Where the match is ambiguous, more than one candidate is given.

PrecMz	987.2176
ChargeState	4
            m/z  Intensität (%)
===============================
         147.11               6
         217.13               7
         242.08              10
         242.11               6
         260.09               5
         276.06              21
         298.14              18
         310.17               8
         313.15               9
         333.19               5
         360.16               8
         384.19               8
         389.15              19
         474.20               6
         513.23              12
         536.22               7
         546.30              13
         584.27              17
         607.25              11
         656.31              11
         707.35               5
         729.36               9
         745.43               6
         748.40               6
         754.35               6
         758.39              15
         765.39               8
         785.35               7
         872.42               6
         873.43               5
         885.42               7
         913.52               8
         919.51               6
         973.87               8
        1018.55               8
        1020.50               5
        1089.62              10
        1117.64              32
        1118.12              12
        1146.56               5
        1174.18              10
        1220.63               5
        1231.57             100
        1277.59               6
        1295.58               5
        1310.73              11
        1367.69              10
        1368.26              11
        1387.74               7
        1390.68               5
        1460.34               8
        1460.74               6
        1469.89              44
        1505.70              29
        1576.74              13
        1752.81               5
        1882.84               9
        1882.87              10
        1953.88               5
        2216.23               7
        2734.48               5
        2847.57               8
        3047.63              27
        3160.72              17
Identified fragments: 147.11 [y1], 333.19 [y2], 546.30 [y5], 758.39 [y7], 872.42 [y8], 1231.57 [y11], 276.06 [b2], 389.15 [b3], 536.22 [b4], 607.25 [b5], 1752.81 [b16], 1295.58 [b12-H2O], 754.35 [b14-H2O^2+], 360.16 [internal MLD], 474.20 [internal PFDN]
Proposed sequence: DC[Carbamidomethyl]LFAPLSGSQHPDVQMLDVYDLIPFDNPDGGVWK
Reliability: 0.90
Monoisotopic mass: 3944.8390 Da
Error: +0.6 ppm
Matched intensity: 31%
Cleavages seen: 11 of 34
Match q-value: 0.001
Observed mass: 3944.841 Da

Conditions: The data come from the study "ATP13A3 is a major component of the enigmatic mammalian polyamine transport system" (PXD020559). The sample material stems from Cricetulus griseus. Sample details: strain: CHO cells; material: cells; extract: membrane fraction. Proteins were cut into peptides with trypsin. Instrument used: Q Exactive HF. Multiply charged fragments may be listed at their singly charged m/z, since the data were charge-deconvoluted.